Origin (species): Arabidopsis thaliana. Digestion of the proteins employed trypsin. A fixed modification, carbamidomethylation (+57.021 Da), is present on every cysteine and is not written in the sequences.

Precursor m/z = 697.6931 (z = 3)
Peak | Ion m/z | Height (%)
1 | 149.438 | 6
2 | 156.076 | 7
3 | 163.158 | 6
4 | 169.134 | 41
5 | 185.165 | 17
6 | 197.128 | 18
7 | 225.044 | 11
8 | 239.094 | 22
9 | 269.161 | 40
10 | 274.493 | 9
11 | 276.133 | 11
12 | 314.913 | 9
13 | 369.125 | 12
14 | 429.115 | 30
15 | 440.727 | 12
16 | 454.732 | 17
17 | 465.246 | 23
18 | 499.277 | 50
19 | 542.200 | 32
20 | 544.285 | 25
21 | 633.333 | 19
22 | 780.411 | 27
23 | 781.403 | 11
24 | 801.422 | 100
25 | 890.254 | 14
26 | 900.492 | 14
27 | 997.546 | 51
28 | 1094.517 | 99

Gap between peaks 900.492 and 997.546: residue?
The observed gap, 97.054, agrees with the residue mass of proline (P), 97.053.

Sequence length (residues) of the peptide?
19 residues.

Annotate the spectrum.
int PV-CO = 169.13, a2 = 185.17, int PV = 197.13, y2 = 269.16, int FQ = 276.13, b8(2+) = 454.73, b4 = 465.25, y9(2+) = 499.28, y4 = 544.29, b6 = 633.33, b7 = 780.41, y7 = 801.42, y8 = 900.49, y9 = 997.55, b10 = 1094.52

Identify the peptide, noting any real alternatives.
1. VLDHPAFQADPVGSIFQHL, 99%

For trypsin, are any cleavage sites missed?
Missed cleavages: none.

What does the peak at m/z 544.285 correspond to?
The peak at m/z 544.285 is assigned to y4, which represents the last 4 residues (FQHL), charge 1+.

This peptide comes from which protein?
(thale cress) hypothetical protein (At2g01640, A0A178VZL7), residues 103 to 121 (not unique: other genes encoding it, 1).